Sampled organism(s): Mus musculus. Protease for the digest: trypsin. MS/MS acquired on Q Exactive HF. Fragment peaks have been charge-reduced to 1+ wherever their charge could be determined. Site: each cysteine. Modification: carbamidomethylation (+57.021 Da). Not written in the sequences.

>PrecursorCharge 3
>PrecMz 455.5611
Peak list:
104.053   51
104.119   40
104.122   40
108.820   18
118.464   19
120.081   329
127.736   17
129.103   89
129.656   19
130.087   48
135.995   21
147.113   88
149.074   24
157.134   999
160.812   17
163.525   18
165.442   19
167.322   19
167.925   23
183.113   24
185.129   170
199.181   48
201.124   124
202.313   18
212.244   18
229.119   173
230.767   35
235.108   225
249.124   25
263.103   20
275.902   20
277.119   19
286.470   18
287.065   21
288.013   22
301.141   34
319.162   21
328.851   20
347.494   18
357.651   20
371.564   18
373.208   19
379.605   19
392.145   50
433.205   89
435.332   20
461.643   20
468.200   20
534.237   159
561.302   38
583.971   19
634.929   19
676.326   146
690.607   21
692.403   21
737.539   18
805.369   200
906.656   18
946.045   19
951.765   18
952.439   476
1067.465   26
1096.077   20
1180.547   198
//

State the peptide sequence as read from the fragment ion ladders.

Precursor: m/z 455.5611; charge: 3+; neutral mass: 1363.661 Da.

In the y series, reading runs from the C-terminus and begins at water plus a proton (19.018):
y1 147.113: +128.095 = K
y3 319.162: +172.049 = a gap consistent with D + G
y4 433.205: +114.043 = N
y5 561.302: +128.097 = K
y6 676.326: +115.024 = D
y7 805.369: +129.043 = E
y8 952.439: +147.070 = F
y9 1067.465: +115.026 = D
y10 1180.547: +113.082 = L/I
MH+ exceeds the last y ion by 184.12, corresponding to a gap consistent with A + L/I

So far the sequence reads <184.12>LDFEDKN<172.049>K, with masses in place of the unread parts. Mass does not tell L from I, so L stands for either.

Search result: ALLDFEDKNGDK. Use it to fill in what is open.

- AL: calculated 184.121, observed 184.12
- GD: calculated 172.048, observed 172.049
Total: 1363.662 Da calculated, 1363.661 Da from the precursor.

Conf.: secure, 99%
Fragment annotation:
mz,ion
147.113,y1
319.162,y3
433.205,y4
561.302,y5
676.326,y6
805.369,y7
952.439,y8
1067.465,y9
534.237,y9 2+
1180.547,y10
185.129,b2
129.103,y1-H2O
130.087,y1-NH3
157.134,a2
201.124,int LD-CO
229.119,int LD
235.108,int DF-CO
249.124,int FE-CO
263.103,int DF
277.119,int FE
392.145,int DFE
120.081,imm F